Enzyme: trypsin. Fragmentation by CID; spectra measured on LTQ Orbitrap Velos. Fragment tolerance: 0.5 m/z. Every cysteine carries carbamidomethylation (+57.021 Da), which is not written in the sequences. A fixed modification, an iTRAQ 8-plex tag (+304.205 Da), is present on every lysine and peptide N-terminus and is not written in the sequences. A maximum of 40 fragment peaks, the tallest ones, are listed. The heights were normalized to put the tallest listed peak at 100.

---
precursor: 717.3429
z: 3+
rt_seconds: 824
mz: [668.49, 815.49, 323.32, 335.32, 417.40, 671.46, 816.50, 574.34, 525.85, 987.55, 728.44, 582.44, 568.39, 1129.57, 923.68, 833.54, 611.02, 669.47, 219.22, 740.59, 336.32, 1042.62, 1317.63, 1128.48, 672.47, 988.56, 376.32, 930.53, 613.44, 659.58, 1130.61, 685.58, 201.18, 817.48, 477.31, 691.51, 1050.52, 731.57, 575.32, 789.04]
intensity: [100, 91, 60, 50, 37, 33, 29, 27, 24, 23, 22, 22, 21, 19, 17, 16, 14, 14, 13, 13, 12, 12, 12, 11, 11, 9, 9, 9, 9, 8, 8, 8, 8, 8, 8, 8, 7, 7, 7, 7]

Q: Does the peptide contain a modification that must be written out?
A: Nope.

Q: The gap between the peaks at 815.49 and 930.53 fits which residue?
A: The gap comes to 115.04. The residue that fits is aspartate (D), residue mass 115.03.

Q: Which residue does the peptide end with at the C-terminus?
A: That is arginine (R).

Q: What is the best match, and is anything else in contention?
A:
1. AREGDCGLGDSGPPGTSGR, firm

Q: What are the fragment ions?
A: 376.32 = b1, 417.40 = b5 2+, 477.31 = y5, 525.85 = b7 2+, 574.34 = y6, 575.32 = y6 13C, 582.44 = b8 2+, 611.02 = b9 2+, 659.58 = y14 2+ or b10-H2O 2+, 668.49 = b10 2+, 671.46 = y7, 672.47 = y7 13C, 728.44 = y8, 731.57 = b12-H2O 2+, 740.59 = b12 2+, 789.04 = b13 2+, 815.49 = y9, 833.54 = b5, 930.53 = y10, 987.55 = y11, 1050.52 = b7, 1317.63 = y14

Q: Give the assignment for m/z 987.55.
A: m/z 987.55 is labelled y11, which refers to the last 11 residues (GDSGPPGTSGR), charge 1+.

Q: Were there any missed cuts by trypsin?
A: 1, located after R2.

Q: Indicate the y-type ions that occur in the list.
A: y5, y6, y7, y8, y9, y10, y11 and y14.

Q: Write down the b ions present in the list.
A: b1, b5, b7, b8, b9, b10, b12 and b13.